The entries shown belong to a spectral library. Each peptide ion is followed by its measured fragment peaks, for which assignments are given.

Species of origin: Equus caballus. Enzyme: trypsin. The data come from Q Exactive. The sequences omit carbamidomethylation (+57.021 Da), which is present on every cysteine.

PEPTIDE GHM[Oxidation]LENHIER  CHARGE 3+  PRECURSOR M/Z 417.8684
- 130.086:35
- 134.072:14
- 136.076:40
- 141.103:15
- 147.113:14
- 149.023:33
- 150.066:30
- 167.093:63 <a2+>
- 169.133:33
- 175.119:74 <y1+>
- 178.061:61
- 195.088:100 <b2+>
- 197.129:13
- 204.135:20
- 215.139:12
- 233.132:20
- 260.115:8
- 278.125:13 <b3-CH4SO+>
- 304.161:45 <y2+>
- 329.128:13
- 491.245:12
- 554.304:16 <y4+>
- 668.346:13 <y5+>
- 797.388:19 <y6+>
ID confidence: 99%

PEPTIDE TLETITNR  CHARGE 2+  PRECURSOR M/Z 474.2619
- 130.087:16
- 136.076:8
- 142.123:4
- 143.118:7
- 147.113:29
- 154.086:3
- 158.093:5 <y1-NH3+>
- 169.134:3
- 170.097:6
- 175.119:23 <y1+>
- 186.124:6
- 187.144:100 <a2+>
- 197.129:3 <b2-H2O+>
- 199.181:18
- 213.088:4
- 215.139:21 <b2+>
- 216.098:3 <internal-TN>
- 226.119:3
- 227.176:18
- 230.150:16
- 248.161:60
- 258.145:3
- 272.135:4 <y2-NH3+>
- 299.139:5
- 328.223:5
- 343.234:3
- 344.200:4
- 361.245:13
- 373.183:5 <y3-NH3+>
- 390.210:9 <y3+>
- 411.177:3
- 418.230:3
- 455.228:7
- 456.319:5
- 503.294:7 <y4+>
- 514.275:3
- 604.342:20 <y5+>
- 615.322:4
- 715.373:7 <y6-H2O+>
- 733.385:30 <y6+>
ID confidence: 99%

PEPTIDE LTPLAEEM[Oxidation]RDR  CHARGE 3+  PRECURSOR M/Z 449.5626
- 142.123:66
- 152.107:38
- 169.134:14
- 173.092:9
- 175.119:76 <y1+>
- 181.097:9
- 183.149:100
- 185.128:10
- 186.113:11
- 186.124:18
- 187.144:86 <a2+>
- 199.119:8
- 201.088:8
- 203.139:52
- 209.092:10
- 211.144:35
- 215.139:38 <b2+>
- 282.181:11 <internal-PLA>
- 285.192:9
- 290.146:9 <y2+>
- 331.234:12
- 363.023:9
- 539.330:24
- 567.324:24
- 584.352:13
- 641.302:9
- 684.294:9
- 695.420:20
- 770.344:12
- 797.377:8
- 841.382:22
- 858.406:53 <y7-CH4SO+>
- 894.431:18
- 897.555:11
- 922.404:21 <y7+>
- 954.463:10
- 971.491:48 <y8-CH4SO+>
- 1035.490:21 <y8+>
- 1068.543:62 <y9-CH4SO+>
- 1132.542:17 <y9+>
ID confidence: 99%